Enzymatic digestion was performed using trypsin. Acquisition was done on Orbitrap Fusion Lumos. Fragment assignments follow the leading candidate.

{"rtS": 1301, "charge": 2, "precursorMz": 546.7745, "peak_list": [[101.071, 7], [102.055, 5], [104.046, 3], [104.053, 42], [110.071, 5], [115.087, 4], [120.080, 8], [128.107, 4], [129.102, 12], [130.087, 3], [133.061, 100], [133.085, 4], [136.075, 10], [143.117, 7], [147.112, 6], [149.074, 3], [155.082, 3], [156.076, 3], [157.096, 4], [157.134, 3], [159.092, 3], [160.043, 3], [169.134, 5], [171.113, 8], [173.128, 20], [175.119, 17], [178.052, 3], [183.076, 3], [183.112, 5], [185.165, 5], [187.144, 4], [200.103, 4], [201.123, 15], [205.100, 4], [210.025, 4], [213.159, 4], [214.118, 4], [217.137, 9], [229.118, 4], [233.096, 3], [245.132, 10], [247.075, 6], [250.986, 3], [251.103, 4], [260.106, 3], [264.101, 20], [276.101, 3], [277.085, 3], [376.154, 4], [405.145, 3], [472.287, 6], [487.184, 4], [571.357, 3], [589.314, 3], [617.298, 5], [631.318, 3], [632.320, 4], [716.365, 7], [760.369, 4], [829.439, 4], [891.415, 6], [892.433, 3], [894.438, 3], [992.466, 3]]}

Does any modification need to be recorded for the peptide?
Yes, record oxidation on M4.

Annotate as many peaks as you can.
133.061 -> y1 | 104.053 -> imm. M | 264.101 -> y2 | 201.123 -> int EV-CO | 245.132 -> int LM | 217.137 -> int LM-CO | 716.365 -> b6 | 101.071 -> imm. Q | 247.075 -> y2-NH3 | 185.165 -> a2 | 617.298 -> b5 | 102.055 -> imm. E | 213.159 -> b2 | 229.118 -> int EV | 376.154 -> int M[+15.9949]EV | 829.439 -> b7 | 276.101 -> int QM[+15.9949] | 277.085 -> int M[+15.9949]E | 405.145 -> int QM[+15.9949]E

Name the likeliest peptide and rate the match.
LVQM[+15.9949]EVLMN
P(correct): 0.98
Other possibilities: none close